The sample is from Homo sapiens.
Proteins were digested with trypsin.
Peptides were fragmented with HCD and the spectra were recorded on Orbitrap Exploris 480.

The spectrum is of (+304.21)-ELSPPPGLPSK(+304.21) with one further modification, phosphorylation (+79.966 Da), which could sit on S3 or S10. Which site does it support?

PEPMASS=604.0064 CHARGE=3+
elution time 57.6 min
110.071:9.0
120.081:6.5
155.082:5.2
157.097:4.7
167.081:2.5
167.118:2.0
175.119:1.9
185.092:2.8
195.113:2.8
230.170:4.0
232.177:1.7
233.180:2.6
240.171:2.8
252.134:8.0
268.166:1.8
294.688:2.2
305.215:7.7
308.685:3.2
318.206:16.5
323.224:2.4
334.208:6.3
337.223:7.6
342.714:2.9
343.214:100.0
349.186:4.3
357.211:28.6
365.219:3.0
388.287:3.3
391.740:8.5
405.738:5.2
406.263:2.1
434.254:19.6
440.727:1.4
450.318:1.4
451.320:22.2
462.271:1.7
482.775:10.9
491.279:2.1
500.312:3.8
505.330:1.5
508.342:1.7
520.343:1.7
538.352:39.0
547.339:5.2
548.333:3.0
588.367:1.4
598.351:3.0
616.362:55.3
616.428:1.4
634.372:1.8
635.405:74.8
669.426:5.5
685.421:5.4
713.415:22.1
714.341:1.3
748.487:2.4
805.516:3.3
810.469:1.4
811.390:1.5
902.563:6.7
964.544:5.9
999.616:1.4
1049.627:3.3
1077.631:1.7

The site is S3, that is, (+304.21)-ELS(+79.97)PPPGLPSK(+304.21). The signal assigned to y3++ at 318.206, y2+ at 538.352 and y3+ at 635.405 is compatible with S3 and not with S10.

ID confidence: almost certain, 99%
Assignments:
PG internal	155.082
PS-CO internal	157.097
PS-H2O internal	167.081
PP-CO internal	167.118
PS internal	185.092
PP internal	195.113
PPG internal	252.134
PGL internal	268.166
tag ion	305.215
y3++	318.206
PPPG internal	349.186
PPGL internal	365.219
a1+	406.263
b1+	434.254
y1+	451.320
PPPGL internal	462.271
y7++	500.312
y2-H2O+	520.343
y2+	538.352
b2+	547.339
b3-H3PO4+	616.362
y3+	635.405
b4-H3PO4+	713.415
b3+	714.341
y4+	748.487
y5+	805.516
b5-H3PO4+	810.469
b4+	811.390
y6+	902.563
b7-H3PO4+	964.544
y7+	999.616
b8-H3PO4+	1077.631